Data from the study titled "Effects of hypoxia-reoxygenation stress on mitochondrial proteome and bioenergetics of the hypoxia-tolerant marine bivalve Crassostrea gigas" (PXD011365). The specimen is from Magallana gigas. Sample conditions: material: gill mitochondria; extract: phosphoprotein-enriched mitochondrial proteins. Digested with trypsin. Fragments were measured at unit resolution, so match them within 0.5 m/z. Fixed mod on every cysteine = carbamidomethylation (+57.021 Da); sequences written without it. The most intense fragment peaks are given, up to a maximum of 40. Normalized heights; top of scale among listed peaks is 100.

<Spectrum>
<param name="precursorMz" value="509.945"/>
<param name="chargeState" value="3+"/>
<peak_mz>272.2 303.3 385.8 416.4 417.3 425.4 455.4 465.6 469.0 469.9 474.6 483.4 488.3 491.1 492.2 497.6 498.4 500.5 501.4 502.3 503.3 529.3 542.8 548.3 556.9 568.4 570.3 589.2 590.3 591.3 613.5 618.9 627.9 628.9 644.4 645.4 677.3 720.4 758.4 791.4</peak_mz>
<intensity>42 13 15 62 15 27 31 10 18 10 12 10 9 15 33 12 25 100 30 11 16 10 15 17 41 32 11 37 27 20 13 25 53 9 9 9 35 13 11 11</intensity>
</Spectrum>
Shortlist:
* KANQQLSNDILQR | very high
Modifications: none
Chemical formula: C63H110N22O22
Calculated mass: 1526.8165 Da
Intensity explained: 37%
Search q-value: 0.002
Observed mass: 1526.813 Da
Residues the ladder does not order: K1-Q5, L6-S7
Assignments:
| m/z | ion |
|---|---|
| 303.3 | y(2) |
| 385.8 | b(7)²⁺ |
| 416.4 | y(3) |
| 417.3 | y(3) 13C |
| 500.5 | b(9)²⁺ |
| 529.3 | y(4) |
| 556.9 | b(10)²⁺ |
| 570.3 | b(5) |
| 613.5 | b(11)²⁺ |
| 644.4 | y(5) |
| 677.3 | b(12)²⁺ |
| 758.4 | y(6) |